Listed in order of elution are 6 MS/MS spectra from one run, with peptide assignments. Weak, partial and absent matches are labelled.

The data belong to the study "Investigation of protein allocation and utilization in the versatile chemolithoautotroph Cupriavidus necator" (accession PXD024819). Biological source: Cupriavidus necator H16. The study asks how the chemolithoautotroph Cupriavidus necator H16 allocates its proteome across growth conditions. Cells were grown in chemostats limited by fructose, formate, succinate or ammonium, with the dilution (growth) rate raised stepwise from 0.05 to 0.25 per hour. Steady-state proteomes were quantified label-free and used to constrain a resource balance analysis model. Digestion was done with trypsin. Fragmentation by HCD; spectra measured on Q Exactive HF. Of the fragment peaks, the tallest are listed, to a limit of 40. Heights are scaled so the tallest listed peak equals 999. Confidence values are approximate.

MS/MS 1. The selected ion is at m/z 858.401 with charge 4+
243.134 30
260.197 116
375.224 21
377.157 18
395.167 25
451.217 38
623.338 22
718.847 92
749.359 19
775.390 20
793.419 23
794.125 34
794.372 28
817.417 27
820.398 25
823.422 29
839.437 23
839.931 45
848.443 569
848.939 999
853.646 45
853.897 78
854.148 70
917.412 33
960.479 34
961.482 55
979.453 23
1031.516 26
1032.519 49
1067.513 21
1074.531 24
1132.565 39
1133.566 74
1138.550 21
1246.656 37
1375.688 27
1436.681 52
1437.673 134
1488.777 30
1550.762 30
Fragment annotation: {"b(3)-H2O": 377.157, "b(3)": 395.167, "precursor-H2O⁴⁺": 853.646, "precursor-NH3⁴⁺": 853.897, "precursor-NH3⁴⁺+i": 854.148, "y(25)³⁺": 917.412, "y(27)³⁺": 979.453, "y(10)": 1067.513, "y(11)": 1138.550}
Likeliest peptide: EQHVSVPVSHFDEDKFESGHAFDGSSIAGWK isolated at M+1
Assignment confidence: 60%
Measured neutral mass: 3429.575 Da (M+1 peak)

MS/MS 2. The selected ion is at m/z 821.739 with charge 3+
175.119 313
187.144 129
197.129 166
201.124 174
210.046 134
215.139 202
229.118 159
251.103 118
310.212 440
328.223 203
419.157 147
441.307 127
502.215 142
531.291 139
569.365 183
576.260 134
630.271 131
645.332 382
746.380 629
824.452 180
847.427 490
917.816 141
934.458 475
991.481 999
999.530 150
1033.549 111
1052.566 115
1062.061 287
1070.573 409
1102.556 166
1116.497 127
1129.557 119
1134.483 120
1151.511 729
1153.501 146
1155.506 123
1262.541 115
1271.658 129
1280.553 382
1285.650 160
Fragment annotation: {"y(1)": 175.119, "a(2)": 187.144, "b(2)-H2O": 197.129, "ID-CO internal": 201.124, "b(2)": 215.139, "ID internal": 229.118, "b(3)-H2O": 310.212, "b(3)": 328.223, "b(4)": 441.307, "y(4)": 531.291, "b(5)": 569.365, "y(10)²⁺": 576.260, "y(5)": 645.332, "y(6)": 746.380, "b(8)-H2O": 824.452, "y(7)": 847.427, "y(8)": 934.458, "y(9)": 991.481, "b(10)-H2O": 1052.566, "b(10)": 1070.573, "y(10)-NH3": 1134.483, "y(10)": 1151.511, "y(11)-H2O": 1262.541, "y(11)": 1280.553}
Likeliest peptide: ITLLQN[Deamidated]GTIDIEC[Carbamidomethyl]GSTTNNLER
Assignment confidence: 90%
Species: Cupriavidus necator | Measured neutral mass: 2462.195 Da | Order not fixed by the main ion series: I1-T2, N6-D10, N19-E21

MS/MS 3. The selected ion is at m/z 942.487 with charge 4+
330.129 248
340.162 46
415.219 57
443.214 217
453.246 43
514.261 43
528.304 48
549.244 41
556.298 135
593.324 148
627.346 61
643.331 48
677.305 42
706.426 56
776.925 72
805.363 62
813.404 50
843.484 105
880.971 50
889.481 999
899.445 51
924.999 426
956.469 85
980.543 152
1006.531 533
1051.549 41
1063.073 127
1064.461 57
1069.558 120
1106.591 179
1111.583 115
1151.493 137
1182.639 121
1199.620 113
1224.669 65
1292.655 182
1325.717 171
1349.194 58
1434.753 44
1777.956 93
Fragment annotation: {"b(3)": 330.129, "PQN internal": 340.162, "a(4)": 415.219, "b(4)": 443.214, "PQNI internal": 453.246, "a(5)": 528.304, "b(5)": 556.298, "y(15)³⁺": 593.324, "b(6)": 643.331, "y(6)": 706.426, "y(13)²⁺": 776.925, "y(7)": 843.484, "y(15)-NH3²⁺": 880.971, "y(15)²⁺": 889.481, "b(8)": 899.445, "y(16)²⁺": 924.999, "b(9)": 956.469, "y(8)": 980.543, "y(17)²⁺": 1006.531, "b(10)-H2O": 1051.549, "y(18)²⁺": 1063.073, "b(10)": 1069.558, "y(19)²⁺": 1106.591, "y(9)": 1111.583, "b(11)": 1182.639, "y(21)²⁺": 1199.620, "y(10)": 1224.669, "y(23)²⁺": 1292.655, "y(11)": 1325.717, "y(24)²⁺": 1349.194, "y(15)": 1777.956}
Likeliest peptide: AEEILSQQGLIGEGESLYAPQNITLMHHLYAALR isolated at M+1
Assignment confidence: 99%
Species: Cupriavidus necator | Measured neutral mass: 3765.919 Da (M+1 peak) | Order not fixed by the main ion series: A1-E3, G12-E13, G14-E15, P20-Q21, N22-I23, L29-R34

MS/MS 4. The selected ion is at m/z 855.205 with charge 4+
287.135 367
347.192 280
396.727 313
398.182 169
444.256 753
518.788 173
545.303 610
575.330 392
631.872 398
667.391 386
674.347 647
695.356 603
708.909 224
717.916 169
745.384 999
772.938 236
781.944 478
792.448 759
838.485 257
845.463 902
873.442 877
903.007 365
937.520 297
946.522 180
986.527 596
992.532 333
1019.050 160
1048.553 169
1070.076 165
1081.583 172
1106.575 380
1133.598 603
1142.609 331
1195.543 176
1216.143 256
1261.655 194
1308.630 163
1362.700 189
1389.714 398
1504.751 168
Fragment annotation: {"b(6)²⁺": 347.192, "b(7)²⁺": 396.727, "y(4)": 444.256, "b(9)²⁺": 518.788, "y(5)": 545.303, "b(10)²⁺": 575.330, "b(11)²⁺": 631.872, "b(12)²⁺": 667.391, "y(6)": 674.347, "b(13)-H2O²⁺": 708.909, "b(13)²⁺": 717.916, "y(7)": 745.384, "b(14)-H2O²⁺": 772.938, "b(14)²⁺": 781.944, "b(7)": 792.448, "b(15)²⁺": 838.485, "y(8)": 873.442, "b(16)²⁺": 903.007, "b(17)-H2O²⁺": 937.520, "b(17)²⁺": 946.522, "y(9)": 986.527, "b(18)-H2O²⁺": 1019.050, "y(10)": 1133.598, "b(20)²⁺": 1142.609, "b(21)²⁺": 1216.143, "y(11)": 1261.655, "y(12)": 1362.700}
Likeliest peptide: RATVHQVPFLLATQIESYTQFLQAETPTAR isolated at M+1
Assignment confidence: 99%
Species: Cupriavidus necator | Measured neutral mass: 3416.791 Da (M+1 peak) | Order not fixed by the main ion series: R1-Q6, P8-F9, P27-R30

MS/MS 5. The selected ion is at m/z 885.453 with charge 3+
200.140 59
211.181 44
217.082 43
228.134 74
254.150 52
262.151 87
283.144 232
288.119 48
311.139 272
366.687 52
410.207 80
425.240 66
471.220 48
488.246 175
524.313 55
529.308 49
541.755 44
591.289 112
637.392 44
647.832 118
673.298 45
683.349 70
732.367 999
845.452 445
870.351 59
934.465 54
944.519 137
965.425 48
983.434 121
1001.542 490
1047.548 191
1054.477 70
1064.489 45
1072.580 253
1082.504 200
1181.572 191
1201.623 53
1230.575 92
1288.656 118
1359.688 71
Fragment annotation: {"SE internal": 217.082, "AGV internal": 228.134, "y(2)": 262.151, "a(2)": 283.144, "ASE internal": 288.119, "b(2)": 311.139, "y(6)²⁺": 366.687, "b(3)": 410.207, "y(4)-NH3": 471.220, "y(4)": 488.246, "y(6)": 732.367, "y(7)": 845.452, "b(7)": 870.351, "y(8)": 944.519, "b(8)-H2O": 965.425, "b(8)": 983.434, "y(9)": 1001.542, "b(9)-H2O": 1064.489, "y(10)": 1072.580, "b(9)": 1082.504, "b(10)": 1181.572, "y(11)": 1201.623, "y(12)": 1288.656, "y(13)": 1359.688}
Likeliest peptide: FYVTEDDIVVLASEAGVLPFPESR isolated at M+1
Assignment confidence: 99%
Species: Cupriavidus necator | Measured neutral mass: 2653.337 Da (M+1 peak) | Order not fixed by the main ion series: F1-Y2, T4-D7, P19-F20, P21-E22, S23-R24

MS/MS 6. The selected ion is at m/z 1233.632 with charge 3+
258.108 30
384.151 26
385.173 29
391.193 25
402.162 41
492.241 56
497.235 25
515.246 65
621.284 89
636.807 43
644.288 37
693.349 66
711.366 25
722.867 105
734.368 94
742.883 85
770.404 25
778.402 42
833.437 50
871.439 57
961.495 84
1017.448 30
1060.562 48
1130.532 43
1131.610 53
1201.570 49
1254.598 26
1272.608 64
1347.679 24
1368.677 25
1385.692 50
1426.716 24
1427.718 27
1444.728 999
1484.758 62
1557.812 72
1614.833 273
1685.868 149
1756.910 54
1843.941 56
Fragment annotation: {"AEG internal": 258.108, "b(5)-H2O": 384.151, "PSEA internal": 385.173, "y(3)": 391.193, "b(5)": 402.162, "y(4)": 492.241, "b(6)-H2O": 497.235, "b(6)": 515.246, "y(5)": 621.284, "b(7)": 644.288, "y(13)²⁺": 722.867, "y(6)": 734.368, "y(14)-H2O²⁺": 770.404, "y(7)": 833.437, "y(8)": 961.495, "b(11)": 1017.448, "y(9)": 1060.562, "b(12)": 1130.532, "y(10)": 1131.610, "b(13)": 1201.570, "b(14)-H2O": 1254.598, "b(14)": 1272.608, "y(12)": 1347.679, "b(15)": 1385.692, "y(13)-H2O": 1426.716, "y(13)-H2O+i": 1427.718, "y(13)": 1444.728, "b(16)": 1484.758, "y(14)": 1557.812, "y(15)": 1614.833, "y(16)": 1685.868, "y(17)": 1756.910, "y(18)": 1843.941}
Likeliest peptide: GGSEAIESNTALAALVAEGLSAAGLPSEAVQVIETTDR isolated at M+1
Assignment confidence: 99%
Species: Cupriavidus necator | Measured neutral mass: 3697.874 Da (M+1 peak) | Order not fixed by the main ion series: G1-A5, S8-A11, A17-L20, S27-E28, T36-R38